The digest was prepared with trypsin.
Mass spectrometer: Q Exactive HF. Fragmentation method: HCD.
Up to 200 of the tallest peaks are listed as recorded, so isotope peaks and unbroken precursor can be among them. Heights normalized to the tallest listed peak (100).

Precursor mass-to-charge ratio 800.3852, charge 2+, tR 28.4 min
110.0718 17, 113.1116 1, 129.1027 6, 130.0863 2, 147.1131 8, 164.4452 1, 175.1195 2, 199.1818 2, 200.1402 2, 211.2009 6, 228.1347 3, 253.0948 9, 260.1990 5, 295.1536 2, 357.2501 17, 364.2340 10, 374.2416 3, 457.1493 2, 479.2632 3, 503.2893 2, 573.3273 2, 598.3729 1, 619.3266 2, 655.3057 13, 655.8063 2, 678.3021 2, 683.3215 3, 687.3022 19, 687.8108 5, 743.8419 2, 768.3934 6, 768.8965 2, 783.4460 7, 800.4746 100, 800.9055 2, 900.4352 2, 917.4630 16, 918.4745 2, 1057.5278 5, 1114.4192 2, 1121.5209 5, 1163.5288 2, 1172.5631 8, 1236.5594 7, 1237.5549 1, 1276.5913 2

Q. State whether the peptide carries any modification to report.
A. Yes: oxidation on M6.

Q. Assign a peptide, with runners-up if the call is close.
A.
1. LLHDGM[Oxidation]PSTEENLK 99%

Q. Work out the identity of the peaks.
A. 147.11: y(1), 260.20: y(2), 374.24: y(3), 503.29: y(4), 917.46: y(8), 1121.52: y(10), 1236.56: y(11), 687.30: y(12)^2+, 743.84: y(13)^2+, 364.23: b(3), 479.26: b(4), 683.32: b(6), 129.10: y(1)-H2O, 130.09: y(1)-NH3, 900.44: y(8)-NH3, 1057.53: y(10)-CH4SO, 655.31: y(12)-CH4SO^2+, 678.30: y(12)-H2O^2+, 619.33: b(6)-CH4SO, 1276.59: b(12)-CH4SO, 199.18: a(2), 768.39: prec-CH4SO^2+, 200.14: NL-CO internal, 228.13: NL internal, 253.09: HD internal, 457.15: HDGM[Oxidation] internal, 110.07: H immonium, 655.81: y(12)-CH4SO^2+ M+1, 768.90: prec-CH4SO^2+ M+1, 918.47: y(8) M+1, 1237.55: y(11) M+1

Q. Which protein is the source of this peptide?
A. Rubrerythrin (rbr, Q18A24), residues 62 to 75.

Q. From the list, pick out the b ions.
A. b3, b4 and b6.

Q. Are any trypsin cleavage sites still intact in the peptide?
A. Missed sites: 0.

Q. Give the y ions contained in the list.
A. y1, y2, y3, y4, y8, y10, y11, y12 and y13.